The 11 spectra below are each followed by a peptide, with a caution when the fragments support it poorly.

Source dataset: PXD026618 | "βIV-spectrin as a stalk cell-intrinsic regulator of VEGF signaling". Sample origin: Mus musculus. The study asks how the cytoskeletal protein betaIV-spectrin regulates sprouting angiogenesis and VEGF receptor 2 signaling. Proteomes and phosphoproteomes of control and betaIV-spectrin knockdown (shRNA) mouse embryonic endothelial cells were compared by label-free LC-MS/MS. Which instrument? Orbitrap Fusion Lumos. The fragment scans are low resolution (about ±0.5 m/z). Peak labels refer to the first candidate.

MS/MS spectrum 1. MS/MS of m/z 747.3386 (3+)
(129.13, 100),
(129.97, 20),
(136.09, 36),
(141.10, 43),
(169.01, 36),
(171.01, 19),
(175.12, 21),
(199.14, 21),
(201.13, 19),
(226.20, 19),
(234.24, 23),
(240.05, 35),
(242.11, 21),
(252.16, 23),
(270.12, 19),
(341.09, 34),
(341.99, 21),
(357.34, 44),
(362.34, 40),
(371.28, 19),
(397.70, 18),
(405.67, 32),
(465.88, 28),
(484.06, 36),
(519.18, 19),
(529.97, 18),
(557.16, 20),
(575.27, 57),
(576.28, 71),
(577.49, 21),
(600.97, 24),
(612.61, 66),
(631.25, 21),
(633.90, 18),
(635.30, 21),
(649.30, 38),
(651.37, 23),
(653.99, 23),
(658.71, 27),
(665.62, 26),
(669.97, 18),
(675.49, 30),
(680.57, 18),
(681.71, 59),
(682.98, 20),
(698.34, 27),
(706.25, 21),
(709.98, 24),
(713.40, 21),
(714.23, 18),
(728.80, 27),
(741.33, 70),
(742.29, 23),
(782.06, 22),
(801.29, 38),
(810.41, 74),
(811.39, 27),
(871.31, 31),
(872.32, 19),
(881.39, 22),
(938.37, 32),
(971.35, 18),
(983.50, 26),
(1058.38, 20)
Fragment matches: y1 175.12, y5 519.18, y6 576.28, y7 713.40, y8 810.41, y8^2+ 405.67, y9 881.39, y10 938.37, y13^2+ 635.30, y16^2+ 871.31, b2 242.11, b3 371.28, b7 971.35, b11^2+ 680.57, y11^3+ or y7^2+ 357.34, precursor-H2O^3+ 741.33, y8 M+1 811.39
Plausible peptides:
1. IKEEY[Phospho]EVAEMGAPHGSASVR (0.99)
Bonds covered: 11 of 19; Observed mass: 2238.994 Da

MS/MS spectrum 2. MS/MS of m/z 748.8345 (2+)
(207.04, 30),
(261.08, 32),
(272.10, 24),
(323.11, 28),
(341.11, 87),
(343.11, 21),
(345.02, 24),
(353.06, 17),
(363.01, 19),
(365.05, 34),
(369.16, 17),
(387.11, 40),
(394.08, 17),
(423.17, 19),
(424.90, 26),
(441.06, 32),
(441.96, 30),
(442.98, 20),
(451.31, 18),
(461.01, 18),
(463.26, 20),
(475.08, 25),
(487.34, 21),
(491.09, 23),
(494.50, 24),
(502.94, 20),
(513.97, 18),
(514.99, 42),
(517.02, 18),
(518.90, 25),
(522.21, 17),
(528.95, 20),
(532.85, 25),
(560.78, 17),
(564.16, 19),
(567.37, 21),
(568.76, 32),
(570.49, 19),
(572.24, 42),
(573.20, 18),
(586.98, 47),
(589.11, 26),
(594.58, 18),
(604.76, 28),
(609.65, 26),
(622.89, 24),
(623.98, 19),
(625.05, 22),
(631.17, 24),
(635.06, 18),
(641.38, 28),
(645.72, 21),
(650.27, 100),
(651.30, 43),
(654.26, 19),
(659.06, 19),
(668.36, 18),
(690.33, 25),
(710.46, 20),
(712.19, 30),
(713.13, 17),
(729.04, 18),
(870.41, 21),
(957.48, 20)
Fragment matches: y5 475.08, y6 572.24, y7 659.06, b4 345.02, b6 528.95, y10-H3PO4 870.41, y11-H3PO4 957.48, y6 M+1 573.20
Plausible peptides:
1. ASEGPSS[Phospho]AASPAGTVK (0.45)
2. ASEGPSSAAS[Phospho]PAGTVK (0.20)
3. ASEGPS[Phospho]SAASPAGTVK (0.15)
4. AS[Phospho]EGPSSAASPAGTVK (0.10)
Observed mass: 1495.654 Da

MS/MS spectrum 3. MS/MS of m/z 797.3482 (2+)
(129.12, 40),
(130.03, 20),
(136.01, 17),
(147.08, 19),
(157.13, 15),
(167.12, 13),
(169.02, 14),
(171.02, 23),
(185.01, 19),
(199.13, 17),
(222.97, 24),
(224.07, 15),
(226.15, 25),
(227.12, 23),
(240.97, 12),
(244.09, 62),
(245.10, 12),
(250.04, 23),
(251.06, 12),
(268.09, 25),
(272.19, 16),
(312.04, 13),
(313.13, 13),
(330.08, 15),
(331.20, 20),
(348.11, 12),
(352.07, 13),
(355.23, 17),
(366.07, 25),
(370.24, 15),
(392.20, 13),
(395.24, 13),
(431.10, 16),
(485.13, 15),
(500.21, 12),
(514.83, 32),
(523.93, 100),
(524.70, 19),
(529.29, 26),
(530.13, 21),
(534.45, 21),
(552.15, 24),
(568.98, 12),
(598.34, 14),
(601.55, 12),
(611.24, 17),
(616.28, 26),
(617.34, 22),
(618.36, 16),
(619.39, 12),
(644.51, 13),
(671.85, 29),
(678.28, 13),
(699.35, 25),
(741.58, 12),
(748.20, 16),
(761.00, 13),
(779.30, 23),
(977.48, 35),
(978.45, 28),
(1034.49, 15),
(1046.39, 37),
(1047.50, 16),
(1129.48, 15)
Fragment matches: no assignments
Plausible peptides: none found
Observed mass: 1592.682 Da

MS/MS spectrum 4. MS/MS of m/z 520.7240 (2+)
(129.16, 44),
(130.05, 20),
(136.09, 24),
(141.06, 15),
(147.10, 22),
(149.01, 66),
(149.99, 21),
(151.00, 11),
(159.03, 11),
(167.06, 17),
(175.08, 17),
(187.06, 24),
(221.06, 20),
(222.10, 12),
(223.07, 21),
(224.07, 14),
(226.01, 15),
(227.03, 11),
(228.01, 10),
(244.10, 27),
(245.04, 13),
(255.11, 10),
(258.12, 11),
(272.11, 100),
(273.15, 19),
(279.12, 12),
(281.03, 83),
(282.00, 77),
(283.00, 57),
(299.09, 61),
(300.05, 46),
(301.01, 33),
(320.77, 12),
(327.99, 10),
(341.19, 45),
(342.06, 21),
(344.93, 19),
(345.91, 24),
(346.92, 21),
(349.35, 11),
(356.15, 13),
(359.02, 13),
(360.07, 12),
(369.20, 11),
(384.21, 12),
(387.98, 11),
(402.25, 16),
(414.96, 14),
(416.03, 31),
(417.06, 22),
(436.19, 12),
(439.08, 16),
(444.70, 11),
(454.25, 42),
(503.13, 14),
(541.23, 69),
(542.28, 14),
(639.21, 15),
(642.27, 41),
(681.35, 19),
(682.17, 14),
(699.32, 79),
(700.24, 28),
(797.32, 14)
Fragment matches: y1 175.08, y2 272.11, y3 439.08, y5 639.21, y7 797.32, b3 244.10, b5 402.25, y2-NH3 255.11, y3-H3PO4 341.19, y4-H3PO4 454.25, y5-H3PO4 541.23, y6-H3PO4 642.27, y7-H3PO4 699.32, b3-H2O 226.01, b5-H2O 384.21, y5-H3PO4 M+1 542.28, y7-H3PO4 M+1 700.24
Plausible peptides:
1. GGEGTSLS[Phospho]PR (0.98)
Bonds covered: 5 of 9; Observed mass: 1039.433 Da

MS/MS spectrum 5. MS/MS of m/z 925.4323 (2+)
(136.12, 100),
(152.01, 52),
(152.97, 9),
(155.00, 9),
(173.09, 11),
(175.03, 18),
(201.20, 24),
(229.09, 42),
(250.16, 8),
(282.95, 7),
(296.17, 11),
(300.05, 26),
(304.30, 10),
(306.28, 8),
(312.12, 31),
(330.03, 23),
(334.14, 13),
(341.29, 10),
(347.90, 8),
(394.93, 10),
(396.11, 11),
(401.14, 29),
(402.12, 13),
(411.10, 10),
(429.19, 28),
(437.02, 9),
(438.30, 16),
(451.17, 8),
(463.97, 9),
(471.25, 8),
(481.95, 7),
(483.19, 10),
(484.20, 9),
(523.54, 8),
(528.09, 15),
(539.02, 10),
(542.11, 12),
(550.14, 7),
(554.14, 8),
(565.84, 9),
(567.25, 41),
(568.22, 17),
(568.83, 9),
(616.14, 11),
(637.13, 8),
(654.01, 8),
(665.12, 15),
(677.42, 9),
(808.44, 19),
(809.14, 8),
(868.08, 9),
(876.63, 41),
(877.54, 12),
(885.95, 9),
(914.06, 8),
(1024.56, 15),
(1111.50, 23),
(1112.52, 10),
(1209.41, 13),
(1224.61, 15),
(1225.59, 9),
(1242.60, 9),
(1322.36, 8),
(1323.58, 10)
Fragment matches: y1 175.03, y2 304.30, y3 401.14, y5 665.12, y10 1209.41, y11 1322.36, b2 229.09, b3 300.05, b4 429.19, b5 528.09, y4-H2O 550.14, y5-H3PO4 567.25, y7-H3PO4 808.44, y9-H3PO4 1024.56, y10-H3PO4 1111.50, y11-H3PO4 1224.61, y12-H3PO4 1323.58, b3-NH3 282.95, b4-H2O 411.10, a2 201.20, precursor-H3PO4^2+ 876.63, y10-H3PO4 M+1 1112.52, y11-H3PO4 M+1 1225.59
Plausible peptides:
1. VEAEVLSTDIQPS[Phospho]PER (0.99)
Bonds covered: 9 of 15; Observed mass: 1848.850 Da

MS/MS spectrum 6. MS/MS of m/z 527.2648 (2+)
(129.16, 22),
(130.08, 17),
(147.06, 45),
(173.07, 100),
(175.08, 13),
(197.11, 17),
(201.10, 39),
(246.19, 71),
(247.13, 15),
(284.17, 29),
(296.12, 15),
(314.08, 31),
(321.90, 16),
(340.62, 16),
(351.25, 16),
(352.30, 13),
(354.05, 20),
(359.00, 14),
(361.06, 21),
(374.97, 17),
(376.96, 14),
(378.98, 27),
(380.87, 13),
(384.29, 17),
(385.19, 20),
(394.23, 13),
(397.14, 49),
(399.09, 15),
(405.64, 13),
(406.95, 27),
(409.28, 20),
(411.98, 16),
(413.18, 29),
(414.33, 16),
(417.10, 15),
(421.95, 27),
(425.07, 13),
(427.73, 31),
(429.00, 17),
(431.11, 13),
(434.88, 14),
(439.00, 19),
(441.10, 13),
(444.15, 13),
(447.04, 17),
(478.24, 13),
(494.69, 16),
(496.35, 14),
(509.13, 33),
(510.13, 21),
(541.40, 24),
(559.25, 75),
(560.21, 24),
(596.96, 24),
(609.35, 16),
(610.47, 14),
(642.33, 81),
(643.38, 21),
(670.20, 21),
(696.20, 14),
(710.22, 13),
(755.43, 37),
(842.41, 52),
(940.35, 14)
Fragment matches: y1 147.06, y2 246.19, y3 361.06, y5 559.25, y8 940.35, b2 201.10, b3 314.08, y4-H2O 444.15, y6-H3PO4 642.33, y7-H3PO4 755.43, y8-H3PO4 842.41, b3-H2O 296.12, b4-H3PO4 397.14, b7-H3PO4 710.22, a2 173.07, precursor-H3PO4^2+ 478.24, y5 M+1 560.21, y6-H3PO4 M+1 643.38
Plausible peptides:
1. LSLT[Phospho]PTDVK (0.98)
Bonds covered: 7 of 8; Observed mass: 1052.515 Da

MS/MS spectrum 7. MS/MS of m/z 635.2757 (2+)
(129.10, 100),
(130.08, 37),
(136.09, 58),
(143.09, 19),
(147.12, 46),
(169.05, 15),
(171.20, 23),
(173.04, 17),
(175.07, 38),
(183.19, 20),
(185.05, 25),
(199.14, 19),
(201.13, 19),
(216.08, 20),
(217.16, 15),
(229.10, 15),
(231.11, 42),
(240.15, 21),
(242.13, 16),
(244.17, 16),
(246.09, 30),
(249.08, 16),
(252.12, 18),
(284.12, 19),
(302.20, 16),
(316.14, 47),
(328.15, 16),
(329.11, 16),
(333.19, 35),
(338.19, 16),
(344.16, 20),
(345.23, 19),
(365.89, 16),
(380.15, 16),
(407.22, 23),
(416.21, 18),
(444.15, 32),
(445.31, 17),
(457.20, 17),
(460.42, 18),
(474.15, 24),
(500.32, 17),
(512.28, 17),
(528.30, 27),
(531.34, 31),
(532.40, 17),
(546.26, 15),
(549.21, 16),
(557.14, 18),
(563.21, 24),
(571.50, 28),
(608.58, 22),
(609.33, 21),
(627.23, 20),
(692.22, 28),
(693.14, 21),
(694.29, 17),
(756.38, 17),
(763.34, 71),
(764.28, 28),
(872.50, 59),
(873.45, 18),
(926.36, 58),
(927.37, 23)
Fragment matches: y1 175.07, y4 563.21, y5 692.22, y6 763.34, y7 926.36, b2 231.11, b3 344.16, a3 316.14, imm. Y 136.09, y6 M+1 764.28, y7 M+1 927.37
Plausible peptides:
1. DDLYAEQMER (0.90)
Bonds covered: 6 of 9; Observed mass: 1268.537 Da

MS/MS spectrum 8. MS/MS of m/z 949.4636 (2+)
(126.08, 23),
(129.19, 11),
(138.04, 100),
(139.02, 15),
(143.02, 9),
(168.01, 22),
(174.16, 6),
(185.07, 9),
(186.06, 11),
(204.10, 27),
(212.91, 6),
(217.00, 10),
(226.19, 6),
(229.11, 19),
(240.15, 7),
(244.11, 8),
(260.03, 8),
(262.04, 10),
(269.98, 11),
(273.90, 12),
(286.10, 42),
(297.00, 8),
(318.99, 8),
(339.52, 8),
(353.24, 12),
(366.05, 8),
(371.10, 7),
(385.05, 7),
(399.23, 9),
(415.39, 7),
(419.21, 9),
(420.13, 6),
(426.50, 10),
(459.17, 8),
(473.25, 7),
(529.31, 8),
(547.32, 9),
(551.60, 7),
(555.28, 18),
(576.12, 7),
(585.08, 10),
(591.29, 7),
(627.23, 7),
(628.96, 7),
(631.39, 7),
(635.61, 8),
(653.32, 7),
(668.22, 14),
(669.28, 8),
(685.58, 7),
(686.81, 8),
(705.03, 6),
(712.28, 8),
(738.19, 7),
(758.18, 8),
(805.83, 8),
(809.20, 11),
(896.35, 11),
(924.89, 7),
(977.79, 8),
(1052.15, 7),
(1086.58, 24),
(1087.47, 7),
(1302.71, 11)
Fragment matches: y2 244.11, y5 653.32, b2 229.11, b3 286.10, b4 399.23, y1-H2O 129.19, y2-H2O 226.19, y5-H3PO4 555.28, y6-H3PO4 668.22, y10-H3PO4 1086.58, y12-H3PO4 1302.71, y14-H3PO4^2+ 758.18, a4 371.10, y6-H3PO4 M+1 669.28
Plausible peptides:
1. LDGLVDTPTGYIES[Phospho]LPK (0.98)
Bonds covered: 5 of 16; Observed mass: 1896.913 Da

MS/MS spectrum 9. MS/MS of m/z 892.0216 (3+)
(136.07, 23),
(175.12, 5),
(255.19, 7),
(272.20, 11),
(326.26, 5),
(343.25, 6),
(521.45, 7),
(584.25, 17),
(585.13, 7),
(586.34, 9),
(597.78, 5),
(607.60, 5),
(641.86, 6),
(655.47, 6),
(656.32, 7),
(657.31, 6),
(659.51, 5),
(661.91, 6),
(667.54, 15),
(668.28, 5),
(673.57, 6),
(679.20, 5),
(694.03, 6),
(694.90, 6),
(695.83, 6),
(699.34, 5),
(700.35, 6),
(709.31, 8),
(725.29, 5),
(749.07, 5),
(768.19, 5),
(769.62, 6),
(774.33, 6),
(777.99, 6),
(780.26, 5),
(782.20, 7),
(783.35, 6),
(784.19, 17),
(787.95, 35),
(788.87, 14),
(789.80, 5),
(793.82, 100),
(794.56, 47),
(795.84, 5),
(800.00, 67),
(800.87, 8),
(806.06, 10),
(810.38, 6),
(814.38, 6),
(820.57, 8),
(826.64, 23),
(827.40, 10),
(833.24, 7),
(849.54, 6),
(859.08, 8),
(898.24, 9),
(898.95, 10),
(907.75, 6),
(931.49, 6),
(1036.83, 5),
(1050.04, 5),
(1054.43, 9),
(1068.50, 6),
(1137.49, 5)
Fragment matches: no assignments
Plausible peptides: unidentified
Observed mass: 2673.043 Da

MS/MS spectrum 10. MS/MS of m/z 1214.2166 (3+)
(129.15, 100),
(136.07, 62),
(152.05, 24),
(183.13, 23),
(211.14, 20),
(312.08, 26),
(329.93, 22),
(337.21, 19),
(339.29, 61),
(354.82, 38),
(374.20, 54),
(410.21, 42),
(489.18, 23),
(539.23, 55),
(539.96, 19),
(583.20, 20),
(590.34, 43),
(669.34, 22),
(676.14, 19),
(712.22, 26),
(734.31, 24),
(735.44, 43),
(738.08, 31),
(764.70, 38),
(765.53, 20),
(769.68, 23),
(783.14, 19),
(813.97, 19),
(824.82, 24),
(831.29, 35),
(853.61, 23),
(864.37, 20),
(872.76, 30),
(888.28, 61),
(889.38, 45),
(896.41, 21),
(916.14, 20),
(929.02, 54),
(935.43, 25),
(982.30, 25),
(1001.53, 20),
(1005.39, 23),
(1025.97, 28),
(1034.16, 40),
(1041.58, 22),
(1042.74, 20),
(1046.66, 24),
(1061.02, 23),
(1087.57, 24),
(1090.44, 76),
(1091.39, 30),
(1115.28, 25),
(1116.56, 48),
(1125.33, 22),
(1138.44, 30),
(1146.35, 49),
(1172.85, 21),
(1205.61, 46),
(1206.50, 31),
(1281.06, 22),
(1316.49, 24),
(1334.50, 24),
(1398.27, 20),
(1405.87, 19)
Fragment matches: y2^2+ 152.05, y3 374.20, y4 489.18, y5 590.34, y6^2+ 339.29, y7 734.31, y8 831.29, y9 888.28, y11 1090.44, y12 1205.61, y18^2+ 929.02, y20^2+ 1034.16, y23^2+ 1146.35, b5 583.20, b9 982.30, y23^3+ or y15^2+ 764.70, y13-NH3 or y27-H3PO4^2+ 1316.49, y11 M+1 1091.39, y12 M+1 1206.50
Plausible peptides:
1. DEKPIQAEAQAS[Phospho]PGAPINQSGHQDTTGPGSTDAQR selected as M+1 (0.98)
Bonds covered: 15 of 34; Observed mass: 3639.628 Da (M+1 peak)

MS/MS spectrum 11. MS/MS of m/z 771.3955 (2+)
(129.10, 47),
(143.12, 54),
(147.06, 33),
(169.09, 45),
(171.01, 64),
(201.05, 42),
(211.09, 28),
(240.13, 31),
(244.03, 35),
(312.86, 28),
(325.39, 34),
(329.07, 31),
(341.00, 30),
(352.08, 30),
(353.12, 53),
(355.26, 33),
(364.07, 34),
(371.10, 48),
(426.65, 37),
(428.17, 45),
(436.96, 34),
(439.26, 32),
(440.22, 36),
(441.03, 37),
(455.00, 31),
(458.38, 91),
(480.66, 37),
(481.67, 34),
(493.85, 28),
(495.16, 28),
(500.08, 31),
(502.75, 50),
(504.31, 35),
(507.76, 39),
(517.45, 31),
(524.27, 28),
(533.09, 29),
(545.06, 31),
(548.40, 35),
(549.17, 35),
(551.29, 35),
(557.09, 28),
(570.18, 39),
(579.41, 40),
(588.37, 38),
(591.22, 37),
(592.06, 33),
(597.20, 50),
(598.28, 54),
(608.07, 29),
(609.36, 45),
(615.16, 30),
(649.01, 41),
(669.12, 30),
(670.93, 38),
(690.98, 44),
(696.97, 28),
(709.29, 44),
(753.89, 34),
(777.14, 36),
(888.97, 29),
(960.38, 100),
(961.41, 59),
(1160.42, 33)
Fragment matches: y4 458.38, y8 961.41, b2 171.01, b4 371.10, y5-NH3 608.07, y6-H3PO4 598.28, y9-H3PO4 960.38, b4-H2O 353.12, b10-H3PO4^2+ 493.85, a2 143.12
Plausible peptides:
1. GILSLPHQAS[Phospho]PVSR (0.95)
2. GILSLPHQASPVS[Phospho]R (0.05)
Bonds covered: 4 of 13; Observed mass: 1540.776 Da